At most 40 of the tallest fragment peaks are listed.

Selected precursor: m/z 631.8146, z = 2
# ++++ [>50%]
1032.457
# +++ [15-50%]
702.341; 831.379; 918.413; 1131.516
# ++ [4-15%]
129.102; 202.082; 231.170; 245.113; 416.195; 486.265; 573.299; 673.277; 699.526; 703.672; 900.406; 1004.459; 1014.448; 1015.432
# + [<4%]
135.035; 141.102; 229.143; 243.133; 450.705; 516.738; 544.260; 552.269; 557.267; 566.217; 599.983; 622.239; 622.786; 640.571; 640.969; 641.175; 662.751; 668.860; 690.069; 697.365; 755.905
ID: RETVSEESNVL
P(correct): 99%
PTMs: none | Formula: C51H87N15O22 | Theoretical neutral mass: 1261.6150 Da | Error: -0.3 ppm | Share of listed intensity explained: 77% | Backbone bonds with an ion: 7 of 10 | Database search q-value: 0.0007 | Organism: Homo sapiens | Neutral mass: 1261.615 Da | Order taken from the database: R1-V4
Explained peaks: y2 = 231.170, b4 = 486.265, b5 = 573.299, b6 = 702.341, b7 = 831.379, b7^2+ = 416.195, b8 = 918.413, b9 = 1032.457, b9^2+ = 516.738, b10 = 1131.516, y5-17 = 544.260, b8-18 = 900.406, b8-18^2+ = 450.705, b9-18 = 1014.448, b9-17 = 1015.432, b10-18^2+ = 557.267, a9 = 1004.459, SN internal = 202.082

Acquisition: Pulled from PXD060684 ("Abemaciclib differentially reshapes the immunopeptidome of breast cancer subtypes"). Sample origin: Homo sapiens. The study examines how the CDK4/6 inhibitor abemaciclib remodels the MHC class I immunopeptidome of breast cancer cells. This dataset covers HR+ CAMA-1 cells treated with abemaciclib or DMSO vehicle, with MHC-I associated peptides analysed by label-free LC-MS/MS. Conditions of this sample: strain: CAMA-1; material: cell line; health: breast adenocarcinoma (HR+); treatment: vehicle (DMSO). The peptides were measured without protease digestion. Acquired on LTQ FT.